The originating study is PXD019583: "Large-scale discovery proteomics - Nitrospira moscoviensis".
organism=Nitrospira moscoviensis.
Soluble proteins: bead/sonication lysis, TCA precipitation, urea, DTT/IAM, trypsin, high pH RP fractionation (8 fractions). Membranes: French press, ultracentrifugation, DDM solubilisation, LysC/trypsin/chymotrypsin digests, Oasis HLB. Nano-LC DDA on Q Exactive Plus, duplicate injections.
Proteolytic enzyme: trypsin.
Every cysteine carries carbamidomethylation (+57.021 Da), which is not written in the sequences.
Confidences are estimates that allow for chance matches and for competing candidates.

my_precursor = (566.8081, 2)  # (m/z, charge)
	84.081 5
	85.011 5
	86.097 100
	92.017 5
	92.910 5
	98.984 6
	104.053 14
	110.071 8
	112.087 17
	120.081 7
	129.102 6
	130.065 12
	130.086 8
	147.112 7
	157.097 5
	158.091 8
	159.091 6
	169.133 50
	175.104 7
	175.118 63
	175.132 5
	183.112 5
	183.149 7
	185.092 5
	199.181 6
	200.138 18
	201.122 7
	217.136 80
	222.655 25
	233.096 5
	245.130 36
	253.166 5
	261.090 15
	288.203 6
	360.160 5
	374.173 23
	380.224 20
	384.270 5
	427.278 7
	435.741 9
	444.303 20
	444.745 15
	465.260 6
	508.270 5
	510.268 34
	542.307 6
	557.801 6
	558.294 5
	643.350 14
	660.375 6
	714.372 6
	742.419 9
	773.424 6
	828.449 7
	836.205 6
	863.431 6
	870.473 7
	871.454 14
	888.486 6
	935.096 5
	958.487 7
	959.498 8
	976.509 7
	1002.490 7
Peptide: IMEVTDLRR
Estimated confidence: 99%
PTMs: none
Molecular formula: C47H85N15O15S
Monoisotopic mass: 1131.6070 Da
Precursor error: -4.7 ppm
Share of listed intensity explained: 67%
Cleavages seen: 6 of 8
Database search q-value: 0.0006
Neutral mass: 1131.602 Da
Stretches of unproven order: T5-D6, L7-R8
Marked peaks:
86.10,L/I immonium
104.05,M immonium
112.09,R-NH3 immonium
158.09,y1-NH3
175.12,y1
183.11,int(VT-H2O)
201.12,int(VT)
217.14,a2
233.10,int(ME-CO)
245.13,b2
261.09,int(ME)
360.16,int(MEV)
374.17,b3
380.22,y6^2
427.28,y3-NH3
435.74,y7-H2O^2
444.30,y3
444.75,y7^2
510.27,y8^2
542.31,y4-NH3
557.80,parent-H2O^2
558.29,parent-NH3^2
643.35,y5-NH3
660.38,y5
742.42,y6-NH3
870.47,y7-H2O
871.45,y7-NH3
888.49,y7
958.49,b8
959.50,b8 13C
1002.49,y8-NH3